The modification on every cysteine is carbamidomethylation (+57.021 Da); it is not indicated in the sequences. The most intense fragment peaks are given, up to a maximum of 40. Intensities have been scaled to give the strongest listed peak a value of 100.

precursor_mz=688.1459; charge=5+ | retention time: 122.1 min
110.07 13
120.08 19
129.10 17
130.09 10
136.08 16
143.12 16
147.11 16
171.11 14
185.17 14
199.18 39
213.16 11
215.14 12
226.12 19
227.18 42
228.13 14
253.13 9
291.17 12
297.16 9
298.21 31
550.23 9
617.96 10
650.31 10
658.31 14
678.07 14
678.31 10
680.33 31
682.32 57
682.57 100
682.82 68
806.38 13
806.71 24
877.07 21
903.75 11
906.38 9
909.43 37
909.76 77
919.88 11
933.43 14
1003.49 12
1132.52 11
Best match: LLAVAATAPPDAPNREEVFDERAANFENHSGK 90%
Theoretical neutral mass: 3435.6807 Da | Mass error: +3.6 ppm | Matched intensity: 45% | Bonds covered: 8 of 31 | Protein's organism: Homo sapiens | Residues the ladder does not order: V4-A8, P10-D11, A12-D20, E21-H29, S30-G31
Annotation: 147.11: y1, 291.17: y3, 680.33: y12²⁺, 806.38: y21³⁺, 877.07: y23³⁺, 909.43: y24³⁺, 227.18: b2, 298.21: b3, 129.10: y1-H2O, 130.09: y1-NH3, 199.18: a2, 110.07: imm(H), 120.08: imm(F), 806.71: y21³⁺ isotope, 909.76: y24³⁺ isotope

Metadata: The sample was obtained from Homo sapiens. Sample conditions: method: Q Exactive, LC-MS/MS. Cleavage enzyme: trypsin. Which fragmentation method? HCD.